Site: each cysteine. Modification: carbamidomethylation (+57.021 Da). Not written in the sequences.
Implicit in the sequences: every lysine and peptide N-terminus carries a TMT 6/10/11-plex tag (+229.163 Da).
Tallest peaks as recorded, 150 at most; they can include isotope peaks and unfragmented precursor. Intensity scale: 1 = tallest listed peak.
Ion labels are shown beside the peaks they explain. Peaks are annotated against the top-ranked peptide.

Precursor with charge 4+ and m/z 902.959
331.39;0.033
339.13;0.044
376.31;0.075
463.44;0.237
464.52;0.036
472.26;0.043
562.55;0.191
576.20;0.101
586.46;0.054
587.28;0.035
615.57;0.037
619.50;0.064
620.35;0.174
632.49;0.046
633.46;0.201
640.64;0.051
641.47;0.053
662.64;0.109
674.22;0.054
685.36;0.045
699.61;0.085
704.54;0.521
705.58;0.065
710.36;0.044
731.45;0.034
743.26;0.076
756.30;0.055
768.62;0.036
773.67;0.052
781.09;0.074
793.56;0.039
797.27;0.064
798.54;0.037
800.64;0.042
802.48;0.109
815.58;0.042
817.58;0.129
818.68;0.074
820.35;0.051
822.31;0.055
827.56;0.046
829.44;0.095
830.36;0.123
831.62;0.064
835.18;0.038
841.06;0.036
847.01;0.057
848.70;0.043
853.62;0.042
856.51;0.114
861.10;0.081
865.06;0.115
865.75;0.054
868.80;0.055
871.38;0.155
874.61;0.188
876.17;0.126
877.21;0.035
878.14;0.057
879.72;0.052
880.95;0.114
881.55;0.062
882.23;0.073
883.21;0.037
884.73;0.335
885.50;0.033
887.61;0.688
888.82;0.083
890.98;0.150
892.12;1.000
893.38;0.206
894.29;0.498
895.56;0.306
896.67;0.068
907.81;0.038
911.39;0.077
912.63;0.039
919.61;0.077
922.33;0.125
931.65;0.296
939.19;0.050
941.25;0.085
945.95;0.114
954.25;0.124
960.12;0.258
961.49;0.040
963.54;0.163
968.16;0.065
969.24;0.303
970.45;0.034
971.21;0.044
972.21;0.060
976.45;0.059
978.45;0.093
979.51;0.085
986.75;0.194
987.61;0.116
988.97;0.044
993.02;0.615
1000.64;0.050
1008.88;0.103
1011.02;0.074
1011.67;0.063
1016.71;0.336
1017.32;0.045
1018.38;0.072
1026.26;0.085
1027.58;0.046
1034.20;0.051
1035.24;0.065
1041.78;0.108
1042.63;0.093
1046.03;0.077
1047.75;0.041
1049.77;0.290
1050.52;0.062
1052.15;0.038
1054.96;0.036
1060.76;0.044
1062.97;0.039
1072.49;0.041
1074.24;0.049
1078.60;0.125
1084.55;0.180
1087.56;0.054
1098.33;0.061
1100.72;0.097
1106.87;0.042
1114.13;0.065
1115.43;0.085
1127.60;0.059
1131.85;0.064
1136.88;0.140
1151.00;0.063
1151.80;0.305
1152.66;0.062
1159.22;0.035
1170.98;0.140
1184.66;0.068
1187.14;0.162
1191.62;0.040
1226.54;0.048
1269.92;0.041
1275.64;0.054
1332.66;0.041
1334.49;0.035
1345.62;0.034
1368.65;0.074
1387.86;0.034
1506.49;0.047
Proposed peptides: no peptide assigned
Neutral mass: 3607.807 Da

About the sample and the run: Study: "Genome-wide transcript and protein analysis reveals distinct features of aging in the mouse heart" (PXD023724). The specimen is from Mus musculus. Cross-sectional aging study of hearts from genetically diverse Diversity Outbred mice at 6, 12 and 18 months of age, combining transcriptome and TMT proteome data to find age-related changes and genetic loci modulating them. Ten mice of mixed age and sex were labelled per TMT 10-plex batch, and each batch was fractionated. Sample details: strain: Diversity Outbred; material: heart; mixed in run: 10 mice of ages 6, 12 and 18 months, both sexes. Protease: trypsin. MS instrument: Orbitrap Fusion | fragmentation: CID. Low-resolution MS/MS; allow 0.5 m/z on fragment masses.